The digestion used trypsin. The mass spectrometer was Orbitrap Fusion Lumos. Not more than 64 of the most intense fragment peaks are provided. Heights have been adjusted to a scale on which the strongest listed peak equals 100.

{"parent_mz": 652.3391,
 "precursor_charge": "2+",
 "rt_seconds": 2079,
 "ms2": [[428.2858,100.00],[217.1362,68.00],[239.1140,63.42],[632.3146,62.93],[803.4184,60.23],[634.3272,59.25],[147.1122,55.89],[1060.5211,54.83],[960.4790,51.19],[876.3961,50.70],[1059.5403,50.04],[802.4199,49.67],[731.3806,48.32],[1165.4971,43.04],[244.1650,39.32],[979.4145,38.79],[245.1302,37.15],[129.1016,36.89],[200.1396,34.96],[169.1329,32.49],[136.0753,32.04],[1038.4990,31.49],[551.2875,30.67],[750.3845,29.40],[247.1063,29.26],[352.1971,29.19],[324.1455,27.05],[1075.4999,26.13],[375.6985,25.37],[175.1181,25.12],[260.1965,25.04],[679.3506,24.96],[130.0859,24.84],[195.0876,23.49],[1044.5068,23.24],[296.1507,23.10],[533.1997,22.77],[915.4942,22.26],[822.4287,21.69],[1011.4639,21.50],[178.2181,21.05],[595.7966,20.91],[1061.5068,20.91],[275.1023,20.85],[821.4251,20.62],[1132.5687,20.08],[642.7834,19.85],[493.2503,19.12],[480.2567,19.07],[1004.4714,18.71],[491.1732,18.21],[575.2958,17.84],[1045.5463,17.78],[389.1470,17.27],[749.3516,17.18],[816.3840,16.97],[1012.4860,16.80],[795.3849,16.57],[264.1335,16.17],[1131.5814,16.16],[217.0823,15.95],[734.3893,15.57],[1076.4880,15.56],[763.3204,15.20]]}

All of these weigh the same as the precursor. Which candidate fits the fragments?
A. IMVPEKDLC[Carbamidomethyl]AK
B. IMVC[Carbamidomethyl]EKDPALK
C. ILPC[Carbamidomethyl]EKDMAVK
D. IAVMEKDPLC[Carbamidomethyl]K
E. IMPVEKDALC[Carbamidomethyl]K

B. Matched fragment ions of the b and y series: 6 for A, 8 for B, 2 for C, 3 for D and 5 for E.

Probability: 99%
Ions assigned: y4 (428.2858), a2 (217.1362), y1 (147.1122), y8 (960.4790), b7 (876.3961), y9 (1059.5403), b2 (245.1302), y1-H2O (129.1016), y2 (260.1965), y1-NH3 (130.0859), C[Carbamidomethyl]EKD internal (533.1997), y10++ (595.7966), VC[Carbamidomethyl]E internal (389.1470)
Further peaks fit a co-eluting peptide: THLQAQAASEIAVGHQYK (3+, m/z 651.34): b2 (239.1140), b3 (352.1971), b4 (480.2567), b5 (551.2875), y4 (575.2958), y5 (632.3146), b6 (679.3506), y6 (731.3806), b7 (750.3845), y7 (802.4199), b8 (821.4251), y10 (1131.5814)